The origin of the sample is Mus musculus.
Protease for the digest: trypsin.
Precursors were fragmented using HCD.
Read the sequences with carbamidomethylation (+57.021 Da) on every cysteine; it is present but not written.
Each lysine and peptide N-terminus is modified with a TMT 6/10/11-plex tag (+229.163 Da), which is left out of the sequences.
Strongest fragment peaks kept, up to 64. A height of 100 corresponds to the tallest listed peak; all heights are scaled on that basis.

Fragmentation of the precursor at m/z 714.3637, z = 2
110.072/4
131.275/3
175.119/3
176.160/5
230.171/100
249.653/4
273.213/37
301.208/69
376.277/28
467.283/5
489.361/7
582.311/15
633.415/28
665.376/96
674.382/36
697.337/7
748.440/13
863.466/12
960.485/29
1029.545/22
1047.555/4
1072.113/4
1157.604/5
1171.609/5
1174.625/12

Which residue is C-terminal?
K = lysine.

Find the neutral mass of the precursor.
By the relation M = (m/z − 1.00728) × 2, M is 1426.713 Da.

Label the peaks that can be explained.
376.277 [y1 +K], 489.361 [y2 +L], 633.415 [y4 +GS], 748.440 [y5 +D], 863.466 [y6 +D], 301.208 [b1 +A], 1029.545 [y8-98], 467.283 [b3-98], 582.311 [b4-98], 697.337 [b5-98], 273.213 [a1], 665.376 [precursor-98^2+], 230.171 [tag ion]

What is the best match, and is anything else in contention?
APS(+79.97)DDGSLK
Posterior probability: 99%

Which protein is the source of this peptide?
Unconventional myosin-XVIIIa (Myo18a, Q9JMH9), residues 1992 to 2000.

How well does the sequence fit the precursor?
The m/z calculates to 714.3628, so the error is +1.2 ppm.